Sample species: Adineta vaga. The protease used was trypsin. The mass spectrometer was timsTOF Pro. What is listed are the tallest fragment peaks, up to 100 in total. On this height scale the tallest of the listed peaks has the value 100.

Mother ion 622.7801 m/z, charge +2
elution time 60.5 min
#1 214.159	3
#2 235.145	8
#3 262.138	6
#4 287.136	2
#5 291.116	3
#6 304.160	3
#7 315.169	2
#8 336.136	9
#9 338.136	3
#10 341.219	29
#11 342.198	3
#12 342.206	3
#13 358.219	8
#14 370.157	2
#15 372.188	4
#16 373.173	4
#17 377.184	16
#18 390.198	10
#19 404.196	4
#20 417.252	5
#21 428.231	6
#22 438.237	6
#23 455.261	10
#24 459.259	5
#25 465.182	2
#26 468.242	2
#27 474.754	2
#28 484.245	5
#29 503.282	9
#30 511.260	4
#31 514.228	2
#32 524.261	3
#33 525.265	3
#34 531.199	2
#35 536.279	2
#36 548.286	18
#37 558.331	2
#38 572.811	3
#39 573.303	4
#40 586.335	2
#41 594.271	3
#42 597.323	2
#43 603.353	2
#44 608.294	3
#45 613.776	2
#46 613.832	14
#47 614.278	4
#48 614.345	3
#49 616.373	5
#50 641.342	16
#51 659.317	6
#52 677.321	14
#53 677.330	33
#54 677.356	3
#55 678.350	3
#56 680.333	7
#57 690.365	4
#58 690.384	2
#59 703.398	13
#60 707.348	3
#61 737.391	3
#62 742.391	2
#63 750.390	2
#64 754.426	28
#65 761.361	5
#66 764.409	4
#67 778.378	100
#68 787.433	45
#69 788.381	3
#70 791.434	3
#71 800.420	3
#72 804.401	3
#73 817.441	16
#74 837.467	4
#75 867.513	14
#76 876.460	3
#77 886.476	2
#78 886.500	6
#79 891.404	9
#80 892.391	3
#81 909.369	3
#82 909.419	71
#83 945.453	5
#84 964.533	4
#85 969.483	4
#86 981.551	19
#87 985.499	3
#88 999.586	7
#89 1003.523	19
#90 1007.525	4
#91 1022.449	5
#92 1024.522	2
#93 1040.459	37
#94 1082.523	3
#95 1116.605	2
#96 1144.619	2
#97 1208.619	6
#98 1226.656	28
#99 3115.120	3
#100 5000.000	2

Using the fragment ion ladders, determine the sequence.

A precursor at m/z 622.7801 with charge 2+ means a neutral mass of 1243.546 Da.

y ions read from the C-terminal end; the starting point is water plus a proton (19.018):
y2 304.160: +285.142 = perhaps E + R, or V + W (order unknown)
y3 417.252: +113.092 = L/I
y4 548.286: +131.034 = M
y5 677.330: +129.044 = E
y6 778.378: +101.048 = T
y7 909.419: +131.041 = M
y8 1040.459: +131.040 = M
From the last y ion to the whole peptide (MH+): 204.09 = perhaps F + G (order unknown)

So far the sequence reads [204.09]MMTEML[285.142], with masses in place of the unread parts. L is written for L/I.

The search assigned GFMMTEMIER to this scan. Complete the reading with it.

204.09 Da is GF, whose residues add up to 204.090.
285.142 Da is ER, whose residues add up to 285.144.
The peptide's calculated mass is 1243.540 Da.

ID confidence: 99%
Peak annotations: 304.160: y2 +ER, 417.252: y3 +I, 548.286: y4 +M, 677.330: y5 +E, 778.378: y6 +T, 909.419: y7 +M, 1040.459: y8 +M, 594.271: y9++ +F, 336.136: b3 +GFM, 287.136: y2-NH3, 659.317: y5-H2O, 891.404: y7-H2O, 892.391: y7-NH3, 1022.449: y8-H2O, 613.776: parent-H2O++
Probably co-isolated: VYNLLWNPPK, 2+, precursor 622.35. Ions: 341.219: y3, 377.184: b3, 455.261: y4, 603.353: b5, 641.342: y5, 754.426: y6, 867.513: y7, 981.551: y8, 1144.619: y9